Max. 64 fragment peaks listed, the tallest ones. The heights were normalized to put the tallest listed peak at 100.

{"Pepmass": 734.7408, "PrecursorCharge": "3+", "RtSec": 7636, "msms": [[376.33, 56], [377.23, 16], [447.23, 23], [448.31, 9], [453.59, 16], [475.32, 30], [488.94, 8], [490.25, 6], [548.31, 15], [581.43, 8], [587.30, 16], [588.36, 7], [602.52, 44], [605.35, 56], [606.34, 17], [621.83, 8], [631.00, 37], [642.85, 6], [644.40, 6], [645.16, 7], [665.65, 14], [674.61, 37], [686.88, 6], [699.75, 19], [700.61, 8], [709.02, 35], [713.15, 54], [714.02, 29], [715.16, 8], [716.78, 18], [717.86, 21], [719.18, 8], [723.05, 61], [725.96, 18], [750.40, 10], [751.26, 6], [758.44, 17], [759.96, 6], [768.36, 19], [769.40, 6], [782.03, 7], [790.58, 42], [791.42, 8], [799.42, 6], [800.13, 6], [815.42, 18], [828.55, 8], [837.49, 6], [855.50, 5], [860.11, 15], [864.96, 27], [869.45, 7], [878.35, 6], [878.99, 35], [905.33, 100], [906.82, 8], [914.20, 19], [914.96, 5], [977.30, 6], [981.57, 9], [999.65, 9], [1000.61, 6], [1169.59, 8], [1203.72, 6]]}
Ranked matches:
1. [TMT6plex]-AC[Carbamidomethyl]AIIFANLGSSYGTAK[TMT6plex] [99%]
Modifications: a TMT 6/10/11-plex tag on the N-terminus, carbamidomethylation on C2 and a TMT 6/10/11-plex tag on K17 | Calculated monoisotopic mass: 2201.1920 Da | Matched intensity: 61% | Cleavages seen: 9 of 16 | Protein match: V-type proton ATPase proteolipid subunit (PAPYR_8582, A0ABQ8UAF8) | Location: 21-37 | Organism: Paratrimastix pyriformis
Labelled peaks: 376.33 y1; 447.23 y2; 548.31 y3; 605.35 y4; 768.36 y5; 855.50 y6; 723.05 y12^2; 758.44 b5; 1203.72 b9; 602.52 b9^2; 631.00 b10^2; 674.61 b11^2; 717.86 b12^2; 799.42 b13^2; 878.35 b15^2; 914.20 b16^2; 587.30 y4-H2O; 750.40 y5-H2O; 837.49 y6-H2O; 621.83 b10-H2O^2; 709.02 b12-H2O^2; 790.58 b13-H2O^2; 869.45 b15-H2O^2; 905.33 b6 or b16-H2O^2; 377.23 y1 isotope; 448.31 y2 isotope; 606.34 y4 isotope; 751.26 y5-H2O isotope; 769.40 y5 isotope

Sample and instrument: Species: Paratrimastix pyriformis. Conditions of this sample: material: cells; tmt channels: differential centrifugation subcellular fractions (LOPIT). Proteins were subjected to digestion with trypsin. MS/MS on Orbitrap Fusion, fragmentation by CID. The fragment scans are low resolution (about ±0.5 m/z).